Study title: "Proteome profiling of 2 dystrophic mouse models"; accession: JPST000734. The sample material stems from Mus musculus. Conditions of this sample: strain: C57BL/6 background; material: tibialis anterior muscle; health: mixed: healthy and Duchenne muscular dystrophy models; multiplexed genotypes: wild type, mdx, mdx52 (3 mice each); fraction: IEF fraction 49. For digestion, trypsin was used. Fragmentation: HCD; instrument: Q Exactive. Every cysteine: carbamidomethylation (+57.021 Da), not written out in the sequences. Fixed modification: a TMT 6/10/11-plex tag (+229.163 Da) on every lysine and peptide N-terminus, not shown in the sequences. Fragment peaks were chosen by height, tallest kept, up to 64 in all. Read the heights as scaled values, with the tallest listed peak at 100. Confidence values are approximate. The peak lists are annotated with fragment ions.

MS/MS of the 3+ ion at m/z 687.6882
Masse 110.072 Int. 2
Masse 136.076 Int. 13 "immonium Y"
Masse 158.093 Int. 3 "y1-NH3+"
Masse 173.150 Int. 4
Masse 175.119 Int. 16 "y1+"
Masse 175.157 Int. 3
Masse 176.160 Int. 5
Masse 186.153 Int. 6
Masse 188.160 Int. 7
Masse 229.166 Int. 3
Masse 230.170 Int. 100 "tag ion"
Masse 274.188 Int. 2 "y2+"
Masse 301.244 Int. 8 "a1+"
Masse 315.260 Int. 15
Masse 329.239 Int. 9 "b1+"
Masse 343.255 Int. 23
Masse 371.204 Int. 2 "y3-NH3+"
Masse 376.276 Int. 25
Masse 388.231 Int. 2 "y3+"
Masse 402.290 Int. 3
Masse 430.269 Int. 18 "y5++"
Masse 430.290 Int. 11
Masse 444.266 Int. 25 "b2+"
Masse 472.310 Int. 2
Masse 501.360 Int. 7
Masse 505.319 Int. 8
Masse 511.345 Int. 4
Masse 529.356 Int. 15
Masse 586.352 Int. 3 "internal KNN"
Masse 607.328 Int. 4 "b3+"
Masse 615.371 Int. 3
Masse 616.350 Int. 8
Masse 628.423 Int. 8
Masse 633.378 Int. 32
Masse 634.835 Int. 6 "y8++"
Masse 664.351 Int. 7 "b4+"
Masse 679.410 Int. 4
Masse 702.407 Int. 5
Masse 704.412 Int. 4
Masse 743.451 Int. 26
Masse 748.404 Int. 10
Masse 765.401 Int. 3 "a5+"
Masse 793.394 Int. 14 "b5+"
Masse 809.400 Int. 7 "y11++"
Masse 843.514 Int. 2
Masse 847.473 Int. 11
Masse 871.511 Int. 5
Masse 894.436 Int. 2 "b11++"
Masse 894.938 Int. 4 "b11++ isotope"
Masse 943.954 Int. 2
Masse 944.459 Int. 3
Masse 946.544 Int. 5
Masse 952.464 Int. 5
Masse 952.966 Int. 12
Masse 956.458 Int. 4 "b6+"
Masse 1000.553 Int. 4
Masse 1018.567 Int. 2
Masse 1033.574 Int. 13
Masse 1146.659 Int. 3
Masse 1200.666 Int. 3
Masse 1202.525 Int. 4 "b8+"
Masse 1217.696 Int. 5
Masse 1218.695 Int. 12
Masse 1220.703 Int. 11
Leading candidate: VDYGEYMDKNNVR
Confidence: 99%
Chemical formula: C84[13C]8H143N21[15N]2O28S | Calculated monoisotopic mass: 2060.0403 Da | Error: +1.2 ppm | Intensity explained: 43% | Bond coverage: 10 of 12 | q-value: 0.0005 | Organism: Mus musculus | Neutral mass: 2060.043 Da | Order taken from the database: M7-D8, K9-N10